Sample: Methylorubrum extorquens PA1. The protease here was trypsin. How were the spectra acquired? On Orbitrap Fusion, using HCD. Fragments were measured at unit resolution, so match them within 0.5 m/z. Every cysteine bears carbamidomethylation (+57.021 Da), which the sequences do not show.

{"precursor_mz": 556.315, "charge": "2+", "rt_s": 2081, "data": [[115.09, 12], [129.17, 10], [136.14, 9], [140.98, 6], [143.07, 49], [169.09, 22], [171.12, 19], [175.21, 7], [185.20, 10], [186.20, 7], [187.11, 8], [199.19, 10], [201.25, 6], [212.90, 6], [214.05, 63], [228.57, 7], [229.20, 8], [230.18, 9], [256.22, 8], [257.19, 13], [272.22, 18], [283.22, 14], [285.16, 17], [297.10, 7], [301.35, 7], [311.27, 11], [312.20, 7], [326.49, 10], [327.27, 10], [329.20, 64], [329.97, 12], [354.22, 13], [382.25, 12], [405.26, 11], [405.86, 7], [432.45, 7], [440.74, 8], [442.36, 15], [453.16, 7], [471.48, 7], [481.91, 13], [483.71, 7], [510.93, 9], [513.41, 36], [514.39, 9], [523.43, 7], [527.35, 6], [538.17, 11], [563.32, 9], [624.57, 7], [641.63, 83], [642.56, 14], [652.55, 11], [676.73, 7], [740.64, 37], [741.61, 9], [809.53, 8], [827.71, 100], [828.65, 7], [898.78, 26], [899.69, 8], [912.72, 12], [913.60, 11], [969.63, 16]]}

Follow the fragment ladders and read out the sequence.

With a charge of 2+, the precursor at m/z 556.315 amounts to 1110.615 Da as a neutral molecule.

Starting from water plus a proton (19.018), the y series reads from the C-terminus:
y1 175.21: +156.19 = R
y2 272.22: +97.01 = P
y3 329.20: +56.98 = G
y4 442.36: +113.16 = L/I
y5 513.41: +71.05 = A
y6 641.63: +128.22 = K/Q
y7 740.64: +99.01 = V
y8 827.71: +87.07 = S
y9 898.78: +71.07 = A
y10 969.63: +70.85 = A
From: last y ion; to: whole peptide (MH+); difference: 141.99 = maybe A + A

b series, read from the N-terminus, beginning at a proton (1.007):
b2 143.07: +142.06 = maybe A + A
b3 214.05: +70.98 = A
b4 285.16: +71.11 = A
b? 471.48: +186.32 = a gap that may be W, or A + D, or E + G, or S + V (this step gives no order)

Result: [142.06]AASV(K/Q)ALGPR, incomplete where a mass is shown. Read L as L or I.

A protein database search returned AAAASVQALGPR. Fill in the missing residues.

The gap of 142.06 is AA, calculated 142.074.
Its calculated mass is 1110.615 Da, and the precursor gives 1110.615.

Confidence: 0.99
Ions assigned:
115.09,a2
143.07,b2
175.21,y1
214.05,b3
257.19,a4
272.22,y2
285.16,b4
311.27,y3-H2O
329.20,y3
354.22,b5-H2O
442.36,y4
471.48,b6
513.41,y5
514.39,y5 M+1
624.57,y6-NH3
641.63,y6
642.56,y6 M+1
652.55,b8-H2O
740.64,y7
741.61,y7 M+1
809.53,y8-H2O
827.71,y8
828.65,y8 M+1
898.78,y9
899.69,y9 M+1
969.63,y10